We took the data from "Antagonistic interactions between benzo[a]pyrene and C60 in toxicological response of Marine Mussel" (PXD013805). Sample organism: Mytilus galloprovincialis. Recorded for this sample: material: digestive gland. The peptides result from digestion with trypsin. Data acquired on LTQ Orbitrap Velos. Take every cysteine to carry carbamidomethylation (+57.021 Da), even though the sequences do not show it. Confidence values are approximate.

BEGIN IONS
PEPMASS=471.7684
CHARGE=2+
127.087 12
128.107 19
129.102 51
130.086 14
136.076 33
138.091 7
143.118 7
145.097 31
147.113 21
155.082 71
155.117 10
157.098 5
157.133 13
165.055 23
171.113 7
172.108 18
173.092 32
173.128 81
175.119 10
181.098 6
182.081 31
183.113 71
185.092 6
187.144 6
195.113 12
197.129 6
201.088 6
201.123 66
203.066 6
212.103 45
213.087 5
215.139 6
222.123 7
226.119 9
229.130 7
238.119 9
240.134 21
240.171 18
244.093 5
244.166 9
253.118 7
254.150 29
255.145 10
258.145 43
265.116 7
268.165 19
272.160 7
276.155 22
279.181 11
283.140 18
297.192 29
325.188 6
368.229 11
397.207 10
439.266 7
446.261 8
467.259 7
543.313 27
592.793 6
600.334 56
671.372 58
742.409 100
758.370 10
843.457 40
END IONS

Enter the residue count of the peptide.
Number of residues: 10.

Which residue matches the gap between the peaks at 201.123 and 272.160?
A residue mass of 71.037, that of alanine (A), matches the observed gap of 71.037.

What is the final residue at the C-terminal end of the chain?
The residue is lysine (K).

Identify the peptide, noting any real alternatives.
1. VTAAGPGIEK [99%]

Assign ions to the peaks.
127.087,internal GP-CO
129.102,y1-H2O
130.086,y1-NH3
143.118,internal GI-CO
145.097,internal TA-CO
147.113,y1
155.082,internal GP
171.113,internal GI
173.092,internal TA
173.128,a2
183.113,b2-H2O
201.123,b2
212.103,internal GPG
226.119,internal AGP
244.166,a3
254.150,b3-H2O
258.145,y2-H2O
268.165,internal PGI
272.160,b3
276.155,y2
283.140,internal AGPG
325.188,b4-H2O
397.207,internal PGIE
446.261,y4
543.313,y5
600.334,y6
671.372,y7
742.409,y8
843.457,y9